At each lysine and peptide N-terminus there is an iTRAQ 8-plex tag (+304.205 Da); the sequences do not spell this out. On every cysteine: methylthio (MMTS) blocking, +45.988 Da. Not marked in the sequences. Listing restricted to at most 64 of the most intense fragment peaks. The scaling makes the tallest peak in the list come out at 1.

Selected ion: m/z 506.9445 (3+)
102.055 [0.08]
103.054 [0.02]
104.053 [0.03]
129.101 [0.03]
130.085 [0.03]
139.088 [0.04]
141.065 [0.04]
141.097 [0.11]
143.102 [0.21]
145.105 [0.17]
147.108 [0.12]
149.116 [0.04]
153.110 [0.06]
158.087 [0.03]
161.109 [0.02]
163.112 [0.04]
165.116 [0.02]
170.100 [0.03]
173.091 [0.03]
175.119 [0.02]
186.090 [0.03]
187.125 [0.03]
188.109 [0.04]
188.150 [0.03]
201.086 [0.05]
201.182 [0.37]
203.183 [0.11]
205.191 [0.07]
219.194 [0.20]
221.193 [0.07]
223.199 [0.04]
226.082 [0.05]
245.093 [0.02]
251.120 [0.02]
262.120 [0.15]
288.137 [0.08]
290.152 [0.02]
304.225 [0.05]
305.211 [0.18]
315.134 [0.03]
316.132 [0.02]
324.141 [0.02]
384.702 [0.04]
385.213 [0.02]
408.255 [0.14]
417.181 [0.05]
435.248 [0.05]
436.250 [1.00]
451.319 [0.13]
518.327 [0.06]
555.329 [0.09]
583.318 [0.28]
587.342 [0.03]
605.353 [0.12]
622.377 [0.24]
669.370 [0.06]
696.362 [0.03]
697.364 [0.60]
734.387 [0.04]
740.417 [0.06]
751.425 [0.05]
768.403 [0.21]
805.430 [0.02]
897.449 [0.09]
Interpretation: MFNAENGK - high
Mods: only the fixed ones; Elemental formula: C52[13C]14H107N17[15N]2O19S; Calculated monoisotopic mass: 1517.8122 Da; Mass error: -0.3 ppm; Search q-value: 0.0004; Protein's organism: Homo sapiens; Precursor neutral mass: 1517.812 Da; Order taken from the database: N6-G7
Annotation:
  436.25 b1+
  697.36 b3+
  583.32 b2+
  622.38 y3+
  768.40 b4+
  305.21 cleaved tag
  262.12 FN internal
  408.26 a1+
  451.32 y1+
  605.35 y3-NH3+
  555.33 a2+
  897.45 b5+
  102.06 Imm-E
  669.37 a3+
  751.43 y4+
  201.09 AE internal
  734.39 y4-NH3+
  104.05 Imm-M
  173.09 AE-CO internal
  805.43 y5-NH3+

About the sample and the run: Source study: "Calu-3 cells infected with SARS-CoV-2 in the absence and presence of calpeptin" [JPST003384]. Sample source (organism): Homo sapiens. Experimental condition: strain: Calu-3; material: cells. Peptides were generated by digestion with trypsin. Instrument | TripleTOF 5600.